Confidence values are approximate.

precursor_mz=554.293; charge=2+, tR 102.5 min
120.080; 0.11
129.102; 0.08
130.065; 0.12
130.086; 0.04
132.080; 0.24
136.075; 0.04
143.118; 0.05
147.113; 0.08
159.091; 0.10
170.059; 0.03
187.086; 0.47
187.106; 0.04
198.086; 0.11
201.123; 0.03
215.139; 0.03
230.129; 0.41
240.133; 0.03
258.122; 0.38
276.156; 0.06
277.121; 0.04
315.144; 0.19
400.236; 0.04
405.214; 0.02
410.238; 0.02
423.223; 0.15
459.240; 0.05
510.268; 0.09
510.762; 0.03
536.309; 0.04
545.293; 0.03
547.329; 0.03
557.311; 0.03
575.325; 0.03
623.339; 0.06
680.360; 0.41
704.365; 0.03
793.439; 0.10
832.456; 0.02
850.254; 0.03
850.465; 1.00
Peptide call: AWGIGSLFEK
Probability correct: 0.99
Other contenders: n/a
Elemental formula: C53H78N12O14 | Matched intensity: 68% | Bond coverage: 8 of 9 | Protein match: Thiopurine S-methyltransferase (Tpmt, A0A8C2LC84) | Position in protein: 228-237 | Taxon: Cricetulus griseus | Observed mass: 1106.571 Da
Identified fragments: 120.080 [immonium F], 129.102 [y1-H2O+], 130.086 [y1-NH3+], 147.113 [y1+], 159.091 [immonium W], 201.123 [internal SL], 230.129 [a2+], 258.122 [b2+], 276.156 [y2+], 315.144 [b3+], 405.214 [y3-H2O+], 423.223 [y3+], 536.309 [y4+], 545.293 [parent-H2O++], 623.339 [y5+], 680.360 [y6+], 793.439 [y7+], 832.456 [y8-H2O+], 850.465 [y8+]

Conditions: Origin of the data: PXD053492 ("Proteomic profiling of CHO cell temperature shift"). The analysed material came from Cricetulus griseus. Conditions of this sample: strain: CHO-K1 (monoclonal antibody producing); material: cells; medium: SFM-II; treatment: 37 °C (no shift). Digestion protease: trypsin. Which instrument and fragmentation? Orbitrap Eclipse and HCD.